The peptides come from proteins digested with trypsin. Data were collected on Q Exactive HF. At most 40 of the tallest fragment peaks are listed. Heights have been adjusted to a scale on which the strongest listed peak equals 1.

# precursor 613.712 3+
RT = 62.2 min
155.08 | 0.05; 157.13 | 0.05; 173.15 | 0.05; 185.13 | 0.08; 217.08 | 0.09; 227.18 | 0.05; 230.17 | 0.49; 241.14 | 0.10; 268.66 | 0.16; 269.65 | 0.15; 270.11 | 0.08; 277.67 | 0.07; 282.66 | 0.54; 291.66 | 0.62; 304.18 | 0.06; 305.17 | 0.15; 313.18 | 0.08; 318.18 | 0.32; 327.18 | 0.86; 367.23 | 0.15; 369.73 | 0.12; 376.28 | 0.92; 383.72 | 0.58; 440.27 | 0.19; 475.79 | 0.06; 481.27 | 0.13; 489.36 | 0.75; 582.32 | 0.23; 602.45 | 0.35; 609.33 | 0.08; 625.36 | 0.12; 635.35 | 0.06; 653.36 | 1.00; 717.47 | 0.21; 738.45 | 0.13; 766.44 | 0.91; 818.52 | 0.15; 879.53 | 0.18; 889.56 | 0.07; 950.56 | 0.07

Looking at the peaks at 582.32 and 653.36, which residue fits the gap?
Peak-to-peak difference 71.04; matches alanine (A), residue mass 71.04.

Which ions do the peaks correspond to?
157.13 int(AL-CO)
185.13 int(AL)
217.08 int(TD)
227.18 int(LL)
230.17 intact tag
241.14 b2++
282.66 b3-H2O++
291.66 b3++
318.18 b4-H2O++
327.18 b4++
367.23 b1
376.28 y1
383.72 b5++
440.27 b6++
475.79 b7++
481.27 b2
489.36 y2
582.32 b3
602.45 y3
625.36 a4
635.35 b4-H2O
653.36 b4
717.47 y4
738.45 a5
766.44 b5
818.52 y5
879.53 b6
889.56 y6
950.56 b7

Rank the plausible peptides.
[+229.1629]-HNTALLAATDLLK[+229.1629] - very strong

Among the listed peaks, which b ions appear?
b1, b2, b3, b4, b5, b6 and b7.

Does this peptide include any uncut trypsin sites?
Zero missed sites.

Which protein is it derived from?
Ubiquinone biosynthesis monooxygenase COQ6, mitochondrial (Coq6, Q8R1S0), residues 427 to 439.